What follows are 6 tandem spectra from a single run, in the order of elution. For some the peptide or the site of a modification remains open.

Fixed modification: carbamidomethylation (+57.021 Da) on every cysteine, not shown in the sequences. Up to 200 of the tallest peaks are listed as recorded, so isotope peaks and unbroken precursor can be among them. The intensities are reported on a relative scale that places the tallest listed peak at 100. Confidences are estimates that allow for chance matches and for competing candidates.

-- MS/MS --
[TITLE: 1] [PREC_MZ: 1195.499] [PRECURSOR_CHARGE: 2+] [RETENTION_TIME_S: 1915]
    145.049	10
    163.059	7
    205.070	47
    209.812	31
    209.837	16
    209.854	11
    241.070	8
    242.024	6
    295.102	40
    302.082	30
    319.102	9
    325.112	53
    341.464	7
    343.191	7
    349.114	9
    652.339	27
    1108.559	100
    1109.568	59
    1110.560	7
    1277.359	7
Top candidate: unidentified

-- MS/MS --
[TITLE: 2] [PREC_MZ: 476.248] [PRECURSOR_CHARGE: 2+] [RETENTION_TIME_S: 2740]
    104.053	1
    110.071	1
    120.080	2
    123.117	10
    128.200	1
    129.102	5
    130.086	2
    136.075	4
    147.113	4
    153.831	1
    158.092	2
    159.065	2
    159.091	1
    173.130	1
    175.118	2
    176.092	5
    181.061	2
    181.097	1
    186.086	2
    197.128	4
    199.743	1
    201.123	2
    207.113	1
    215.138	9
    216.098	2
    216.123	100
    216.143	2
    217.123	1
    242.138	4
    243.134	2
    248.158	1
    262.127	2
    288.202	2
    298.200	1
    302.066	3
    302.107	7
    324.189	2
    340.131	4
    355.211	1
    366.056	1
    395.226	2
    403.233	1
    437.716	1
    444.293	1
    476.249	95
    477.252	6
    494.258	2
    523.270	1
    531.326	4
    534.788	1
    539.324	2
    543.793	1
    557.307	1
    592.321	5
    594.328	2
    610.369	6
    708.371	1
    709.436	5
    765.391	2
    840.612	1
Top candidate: no reliable match

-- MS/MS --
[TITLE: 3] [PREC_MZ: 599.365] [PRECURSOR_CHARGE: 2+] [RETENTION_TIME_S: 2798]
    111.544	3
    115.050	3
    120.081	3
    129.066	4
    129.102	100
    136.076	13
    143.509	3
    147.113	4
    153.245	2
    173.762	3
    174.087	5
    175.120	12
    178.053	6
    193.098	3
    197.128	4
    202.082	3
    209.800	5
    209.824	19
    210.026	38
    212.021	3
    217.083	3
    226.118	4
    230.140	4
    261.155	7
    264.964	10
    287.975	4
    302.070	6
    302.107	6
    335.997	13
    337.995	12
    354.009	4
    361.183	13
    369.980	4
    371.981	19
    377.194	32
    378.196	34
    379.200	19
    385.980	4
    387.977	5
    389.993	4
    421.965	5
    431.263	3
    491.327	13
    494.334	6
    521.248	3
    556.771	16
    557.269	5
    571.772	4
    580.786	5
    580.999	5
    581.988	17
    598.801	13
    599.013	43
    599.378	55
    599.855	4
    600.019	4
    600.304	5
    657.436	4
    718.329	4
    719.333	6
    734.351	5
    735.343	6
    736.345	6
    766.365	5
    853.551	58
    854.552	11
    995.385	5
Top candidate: SEKPVILAVNK - 80%
Explained peaks: 129.102 is y1-H2O, 147.113 is y1, 217.083 is b2, 261.155 is y2, 431.263 is y4, 491.327 is y9 2+, 657.436 is y6, 853.551 is y8, 854.552 is y8 iso1

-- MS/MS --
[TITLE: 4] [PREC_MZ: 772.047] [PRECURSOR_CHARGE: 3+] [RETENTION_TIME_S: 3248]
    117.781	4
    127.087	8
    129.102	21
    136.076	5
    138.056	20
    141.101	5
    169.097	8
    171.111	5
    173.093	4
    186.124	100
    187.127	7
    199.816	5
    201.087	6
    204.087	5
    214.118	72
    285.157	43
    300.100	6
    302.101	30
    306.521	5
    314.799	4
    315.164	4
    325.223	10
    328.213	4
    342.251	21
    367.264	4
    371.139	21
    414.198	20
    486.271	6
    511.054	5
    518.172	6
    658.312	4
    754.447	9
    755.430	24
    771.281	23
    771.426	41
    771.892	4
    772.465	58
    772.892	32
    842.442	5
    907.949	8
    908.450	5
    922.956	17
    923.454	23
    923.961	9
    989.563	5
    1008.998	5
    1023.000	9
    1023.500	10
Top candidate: unknown

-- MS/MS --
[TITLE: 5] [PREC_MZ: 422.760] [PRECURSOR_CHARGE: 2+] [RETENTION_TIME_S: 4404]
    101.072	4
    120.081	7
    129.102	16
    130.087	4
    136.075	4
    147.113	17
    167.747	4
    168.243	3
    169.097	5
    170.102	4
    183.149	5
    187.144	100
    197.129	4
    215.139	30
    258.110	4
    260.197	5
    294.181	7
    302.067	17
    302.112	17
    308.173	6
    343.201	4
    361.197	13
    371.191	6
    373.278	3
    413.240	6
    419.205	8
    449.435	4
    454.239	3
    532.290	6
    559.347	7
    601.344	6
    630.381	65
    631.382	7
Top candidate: TLAADLLK - 90%
Explained peaks: 129.102 is y1-H2O, 130.087 is y1-NH3, 147.113 is y1, 187.144 is a2, 197.129 is b2-H2O, 215.139 is b2, 258.110 is internal-AAD, 260.197 is y2, 371.191 is internal-LAAD, 373.278 is y3, 413.240 is internal-ADLL, 559.347 is y5, 630.381 is y6, 631.382 is y6 iso1

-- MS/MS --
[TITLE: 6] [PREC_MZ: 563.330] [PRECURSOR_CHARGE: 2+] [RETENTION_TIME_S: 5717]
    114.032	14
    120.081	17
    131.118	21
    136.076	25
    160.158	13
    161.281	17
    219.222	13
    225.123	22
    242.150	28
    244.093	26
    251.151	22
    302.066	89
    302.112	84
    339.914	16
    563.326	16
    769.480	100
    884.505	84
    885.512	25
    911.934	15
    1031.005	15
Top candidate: LQDPLAELVK - 60%
Explained peaks: 225.123 is b2-NH3, 242.150 is b2, 563.326 is prec 2+, 769.480 is y7, 884.505 is y8, 885.512 is y8 iso1

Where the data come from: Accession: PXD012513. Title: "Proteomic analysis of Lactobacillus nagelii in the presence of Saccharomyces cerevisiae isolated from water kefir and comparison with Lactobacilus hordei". Experimental condition: organism: Liquorilactobacillus hordei; strain: TMW 1.1822; material: whole culture cells; treatment: none (single culture); time: 10 hour; medium: water kefir medium. For digestion, trypsin was used. Instrument = Q Exactive HF; fragmentation = HCD.